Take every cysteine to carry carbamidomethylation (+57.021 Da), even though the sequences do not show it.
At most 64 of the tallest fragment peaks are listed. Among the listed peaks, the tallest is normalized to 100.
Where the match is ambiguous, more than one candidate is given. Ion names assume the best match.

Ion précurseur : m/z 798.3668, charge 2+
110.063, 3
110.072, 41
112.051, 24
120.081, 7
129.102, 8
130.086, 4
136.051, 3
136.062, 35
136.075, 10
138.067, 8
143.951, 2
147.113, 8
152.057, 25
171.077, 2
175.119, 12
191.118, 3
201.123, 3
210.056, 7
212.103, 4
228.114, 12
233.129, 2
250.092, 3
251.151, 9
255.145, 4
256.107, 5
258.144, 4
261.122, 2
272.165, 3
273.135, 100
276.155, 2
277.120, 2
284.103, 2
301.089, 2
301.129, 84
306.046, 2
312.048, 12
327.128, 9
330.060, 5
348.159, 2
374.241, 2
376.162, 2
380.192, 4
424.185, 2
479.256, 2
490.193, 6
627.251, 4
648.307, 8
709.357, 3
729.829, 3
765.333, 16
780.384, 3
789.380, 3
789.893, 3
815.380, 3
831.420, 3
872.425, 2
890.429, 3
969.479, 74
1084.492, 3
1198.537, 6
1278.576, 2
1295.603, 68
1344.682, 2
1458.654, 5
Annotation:
mz,ion
175.12,y1 +R
709.36,y6
872.43,y7 +Y
969.48,y8 +P
1084.49,y9 +D
1198.54,y10 +N
1295.60,y11 +P
648.31,y11(2+)
1458.65,y12 +Y
729.83,y12(2+)
301.13,b2 +HY
627.25,b5 +PND
1278.58,y11-NH3
273.14,a2
212.10,internal-PN
233.13,internal-YP-CO
261.12,internal-YP
327.13,internal-PND
424.19,internal-PNDP
490.19,internal-YPND
110.07,H immonium
136.08,Y immonium
Proposed sequence: HYPNDPYSAYNVR (prob. 0.99)
Chemical formula: C72H98N20O22
Theoretical neutral mass: 1594.7165 Da
Precursor mass error: +1.6 ppm
Protein match: Large ribosomal subunit protein bL35m (mrpl-35, Q21454)
Position in protein: 111-123
Order not shown by the fragments: S8-V12

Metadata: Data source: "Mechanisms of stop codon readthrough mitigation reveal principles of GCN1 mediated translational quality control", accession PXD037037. Organisms in this study: Caenorhabditis elegans and Homo sapiens. Digestion of the proteins employed trypsin. The fragmentation method was HCD, and the measurements were made on Q Exactive HF.